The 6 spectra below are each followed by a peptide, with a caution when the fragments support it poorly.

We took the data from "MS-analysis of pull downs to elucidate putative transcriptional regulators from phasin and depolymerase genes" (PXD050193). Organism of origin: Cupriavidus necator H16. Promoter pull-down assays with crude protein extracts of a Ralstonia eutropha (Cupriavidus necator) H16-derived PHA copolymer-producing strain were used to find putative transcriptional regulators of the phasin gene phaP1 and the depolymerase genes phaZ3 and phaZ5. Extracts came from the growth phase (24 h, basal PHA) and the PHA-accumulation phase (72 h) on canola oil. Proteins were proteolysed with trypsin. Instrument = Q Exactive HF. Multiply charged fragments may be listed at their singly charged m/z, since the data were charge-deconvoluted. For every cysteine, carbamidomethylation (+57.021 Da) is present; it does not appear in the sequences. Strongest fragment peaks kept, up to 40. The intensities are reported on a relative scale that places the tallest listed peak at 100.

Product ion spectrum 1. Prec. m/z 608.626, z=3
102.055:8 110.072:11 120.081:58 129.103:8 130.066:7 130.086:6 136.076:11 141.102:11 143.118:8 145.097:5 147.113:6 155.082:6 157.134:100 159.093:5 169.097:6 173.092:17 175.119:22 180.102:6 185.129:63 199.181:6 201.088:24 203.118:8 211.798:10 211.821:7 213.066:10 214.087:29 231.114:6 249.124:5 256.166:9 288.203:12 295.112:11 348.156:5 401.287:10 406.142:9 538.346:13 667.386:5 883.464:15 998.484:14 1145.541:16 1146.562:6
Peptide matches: {"ALAEFM[Oxidation]FDSEEHLIR": "99%"}
Marked peaks:
102.055 8 imm. E
110.072 11 imm. H
120.081 58 imm. F
129.103 8 ?
130.066 7 ?
130.086 6 ?
136.076 11 ?
141.102 11 ?
143.118 8 ?
145.097 5 ?
147.113 6 ?
155.082 6 ?
157.134 100 a(2)
159.093 5 ?
169.097 6 ?
173.092 17 int. AE-CO
175.119 22 y(1)
180.102 6 ?
185.129 63 b(2)
199.181 6 ?
201.088 24 int. AE
203.118 8 ?
211.798 10 ?
211.821 7 ?
213.066 10 ?
214.087 29 ?
231.114 6 ?
249.124 5 ?
256.166 9 b(3)
288.203 12 y(2)
295.112 11 int. FM[Oxidation]
348.156 5 int. AEF
401.287 10 y(3)
406.142 9 ?
538.346 13 y(4)
667.386 5 y(5)
883.464 15 y(7)
998.484 14 y(8)
1145.541 16 ?
1146.562 6 ?

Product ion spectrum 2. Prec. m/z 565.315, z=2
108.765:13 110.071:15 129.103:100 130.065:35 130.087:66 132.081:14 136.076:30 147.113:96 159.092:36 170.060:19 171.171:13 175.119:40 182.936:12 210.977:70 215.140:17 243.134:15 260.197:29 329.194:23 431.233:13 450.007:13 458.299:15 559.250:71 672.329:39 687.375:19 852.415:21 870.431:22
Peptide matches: {"DRTADIPTLK": "90%"}
Marked peaks:
108.765 13 ?
110.071 15 ?
129.103 100 y(1)-H2O
130.065 35 ?
130.087 66 y(1)-NH3
132.081 14 ?
136.076 30 ?
147.113 96 y(1)
159.092 36 ?
170.060 19 ?
171.171 13 ?
175.119 40 ?
182.936 12 ?
210.977 70 ?
215.140 17 int. TL
243.134 15 ?
260.197 29 y(2)
329.194 23 int. RTA
431.233 13 ?
450.007 13 ?
458.299 15 y(4)
559.250 71 b(5)
672.329 39 b(6)
687.375 19 ?
852.415 21 b(8)-H2O
870.431 22 b(8)

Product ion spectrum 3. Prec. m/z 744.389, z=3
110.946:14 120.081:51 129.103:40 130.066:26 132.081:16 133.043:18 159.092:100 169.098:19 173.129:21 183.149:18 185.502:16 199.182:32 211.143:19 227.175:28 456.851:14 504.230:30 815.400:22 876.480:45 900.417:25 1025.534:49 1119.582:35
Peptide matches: {"IPCFVPDALVGWGITNESKK": "60%", "none of these": "40%"}
Marked peaks:
110.946 14 ?
120.081 51 imm. F
129.103 40 y(1)-H2O
130.066 26 ?
132.081 16 ?
133.043 18 imm. C(cam)
159.092 100 imm. W
169.098 19 ?
173.129 21 ?
183.149 18 a(2)
185.502 16 ?
199.182 32 ?
211.143 19 b(2)
227.175 28 ?
456.851 14 ?
504.230 30 int. PCFV
815.400 22 ?
876.480 45 y(8)
900.417 25 b(8)
1025.534 49 ?
1119.582 35 y(10)

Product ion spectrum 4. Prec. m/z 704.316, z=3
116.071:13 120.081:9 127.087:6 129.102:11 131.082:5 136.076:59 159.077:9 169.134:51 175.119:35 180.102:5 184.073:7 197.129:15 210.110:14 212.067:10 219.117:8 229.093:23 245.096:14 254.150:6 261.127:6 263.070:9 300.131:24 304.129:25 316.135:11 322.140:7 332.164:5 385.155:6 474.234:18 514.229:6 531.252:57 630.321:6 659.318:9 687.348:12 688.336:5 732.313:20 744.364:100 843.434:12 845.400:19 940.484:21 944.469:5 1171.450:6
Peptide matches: {"GTYLDM[Oxidation]ANSSDPVGGVGPSDR": "99%"}
Marked peaks:
116.071 13 ?
120.081 9 ?
127.087 6 ?
129.102 11 ?
131.082 5 a(2)
136.076 59 imm. Y
159.077 9 b(2)
169.134 51 int. PV-CO
175.119 35 y(1)
180.102 5 ?
184.073 7 ?
197.129 15 int. PV
210.110 14 ?
212.067 10 ?
219.117 8 ?
229.093 23 ?
245.096 14 ?
254.150 6 int. PVG
261.127 6 ?
263.070 9 int. DM[Oxidation]
300.131 24 ?
304.129 25 b(3)-H2O
316.135 11 ?
322.140 7 b(3)
332.164 5 ?
385.155 6 ?
474.234 18 y(4)
514.229 6 y(5)-NH3
531.252 57 y(5)
630.321 6 y(6)
659.318 9 ?
687.348 12 y(7)
688.336 5 ?
732.313 20 ?
744.364 100 y(8)
843.434 12 y(9)
845.400 19 ?
940.484 21 y(10)
944.469 5 ?
1171.450 6 b(11)

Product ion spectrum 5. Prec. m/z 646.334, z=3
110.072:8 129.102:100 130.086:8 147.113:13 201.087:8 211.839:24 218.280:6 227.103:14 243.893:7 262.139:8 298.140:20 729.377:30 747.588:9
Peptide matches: {"KPEALPEEDAKPAEVADK": "60%", "none of these": "40%"}
Marked peaks:
110.072 8 ?
129.102 100 y(1)-H2O
130.086 8 y(1)-NH3
147.113 13 y(1)
201.087 8 ?
211.839 24 ?
218.280 6 ?
227.103 14 ?
243.893 7 ?
262.139 8 y(2)
298.140 20 int. PEA
729.377 30 y(7)
747.588 9 ?

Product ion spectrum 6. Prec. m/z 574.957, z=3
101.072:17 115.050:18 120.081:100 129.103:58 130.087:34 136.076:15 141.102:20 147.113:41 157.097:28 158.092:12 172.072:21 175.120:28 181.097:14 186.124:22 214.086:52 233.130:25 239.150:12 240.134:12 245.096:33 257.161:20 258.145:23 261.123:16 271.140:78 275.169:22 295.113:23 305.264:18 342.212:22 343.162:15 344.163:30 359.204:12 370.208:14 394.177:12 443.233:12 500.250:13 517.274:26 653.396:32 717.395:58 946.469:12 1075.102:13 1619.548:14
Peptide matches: {"VGNVFM[Oxidation]IGGDPM[Oxidation]VVQK": "99%"}
Marked peaks:
101.072 17 imm. Q
115.050 18 int. GG
120.081 100 imm. F
129.103 58 a(2)
130.087 34 y(1)-NH3
136.076 15 ?
141.102 20 ?
147.113 41 y(1)
157.097 28 b(2)
158.092 12 ?
172.072 21 int. GN
175.120 28 ?
181.097 14 ?
186.124 22 ?
214.086 52 ?
233.130 25 ?
239.150 12 ?
240.134 12 ?
245.096 33 int. PM[Oxidation]
257.161 20 y(2)-H2O
258.145 23 y(2)-NH3
261.123 16 ?
271.140 78 b(3)
275.169 22 y(2)
295.113 23 int. FM[Oxidation]
305.264 18 ?
342.212 22 a(4)
343.162 15 int. IGGD
344.163 30 int. PM[Oxidation]V
359.204 12 y(6)^2
370.208 14 b(4)
394.177 12 int. VFM[Oxidation]
443.233 12 int. PM[Oxidation]VV
500.250 13 b(5)-NH3
517.274 26 b(5)
653.396 32 y(6)-CH4SO
717.395 58 y(6)
946.469 12 y(9)
1075.102 13 ?
1619.548 14 ?